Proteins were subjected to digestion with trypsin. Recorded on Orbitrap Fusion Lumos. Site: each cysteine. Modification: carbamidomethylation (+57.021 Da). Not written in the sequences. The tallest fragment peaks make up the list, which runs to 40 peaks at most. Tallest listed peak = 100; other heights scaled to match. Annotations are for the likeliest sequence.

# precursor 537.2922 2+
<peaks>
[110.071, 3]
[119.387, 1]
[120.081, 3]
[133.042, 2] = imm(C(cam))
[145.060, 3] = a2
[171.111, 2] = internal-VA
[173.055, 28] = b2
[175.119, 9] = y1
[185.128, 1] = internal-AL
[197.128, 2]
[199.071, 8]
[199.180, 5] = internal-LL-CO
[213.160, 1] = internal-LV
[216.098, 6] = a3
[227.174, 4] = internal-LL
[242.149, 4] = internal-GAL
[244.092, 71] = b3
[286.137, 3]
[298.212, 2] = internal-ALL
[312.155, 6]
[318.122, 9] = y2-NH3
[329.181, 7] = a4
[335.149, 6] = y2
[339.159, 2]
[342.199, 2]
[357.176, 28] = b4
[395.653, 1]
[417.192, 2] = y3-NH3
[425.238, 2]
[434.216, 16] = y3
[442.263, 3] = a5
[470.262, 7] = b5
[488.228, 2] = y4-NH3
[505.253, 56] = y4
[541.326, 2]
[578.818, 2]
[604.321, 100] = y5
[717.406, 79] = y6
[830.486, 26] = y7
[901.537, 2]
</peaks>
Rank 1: DGALLVAVCR (confidence 0.99)
Molecular formula: C45H80N14O14S
Precursor error: -0.1 ppm
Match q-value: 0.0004
Order not fixed by the main ion series: D1-G2